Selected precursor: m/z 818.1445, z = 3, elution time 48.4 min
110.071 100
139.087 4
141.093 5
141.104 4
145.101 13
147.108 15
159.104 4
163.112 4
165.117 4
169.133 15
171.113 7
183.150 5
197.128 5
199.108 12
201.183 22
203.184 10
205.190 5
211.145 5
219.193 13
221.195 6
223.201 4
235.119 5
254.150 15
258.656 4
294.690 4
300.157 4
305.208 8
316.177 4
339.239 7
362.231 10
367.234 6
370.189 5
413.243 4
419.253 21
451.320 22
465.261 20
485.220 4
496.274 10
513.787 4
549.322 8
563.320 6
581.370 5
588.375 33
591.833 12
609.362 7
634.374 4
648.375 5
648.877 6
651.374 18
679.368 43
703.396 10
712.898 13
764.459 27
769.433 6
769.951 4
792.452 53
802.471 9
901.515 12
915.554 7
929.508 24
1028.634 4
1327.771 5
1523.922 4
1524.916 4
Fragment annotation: [(451.320, "y1 +K[iTRAQ8plex]"), (588.375, "y2 +H"), (294.690, "y2++"), (703.396, "y3 +D"), (802.471, "y4 +V"), (915.554, "y5 +L"), (1028.634, "y6 +L"), (1327.771, "y9 +GLE"), (1523.922, "y11 +PV"), (362.231, "b1 +[iTRAQ8plex]-G"), (419.253, "b2 +G"), (679.368, "b4 +PY"), (792.452, "b5 +L"), (929.508, "b6 +H"), (465.261, "b6++"), (513.787, "b7++ +P"), (563.320, "b8++ +V"), (591.833, "b9++ +G"), (648.375, "b10++ +L"), (712.898, "b11++ +E"), (769.433, "b12++ +L"), (651.374, "a4"), (764.459, "a5"), (901.515, "a6"), (169.133, "internal-PV-CO"), (171.113, "internal-GL"), (197.128, "internal-PV"), (235.119, "internal-HP"), (254.150, "internal-PVG"), (300.157, "internal-GLE"), (367.234, "internal-PVGL"), (496.274, "internal-PVGLE"), (609.362, "internal-PVGLEL"), (110.071, "Imm-H"), (648.877, "b10++ isotope"), (1524.916, "y11 isotope")]
Best hit: [iTRAQ8plex]-GGPYLHPVGLELLVDHK[iTRAQ8plex] - firm
Modified residues: an iTRAQ 8-plex tag on the N-terminus and an iTRAQ 8-plex tag on K17; Elemental formula: C100[13C]14H182N28[15N]2O29; Theoretical neutral mass: 2451.4099 Da; Mass error: +0.7 ppm; Share of listed intensity explained: 74%; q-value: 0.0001; Protein match: Amine oxidase (LOC102169793, A0A452F378); Organism: Capra hircus

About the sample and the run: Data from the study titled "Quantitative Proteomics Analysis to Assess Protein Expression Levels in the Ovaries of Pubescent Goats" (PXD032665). Sample origin: Capra hircus. The sample: strain: Anhui white goat; material: ovary; itraq mix: prepubertal and pubertal ovaries. The protein sample was treated with trypsin for digestion. The instrument was Q Exactive HF.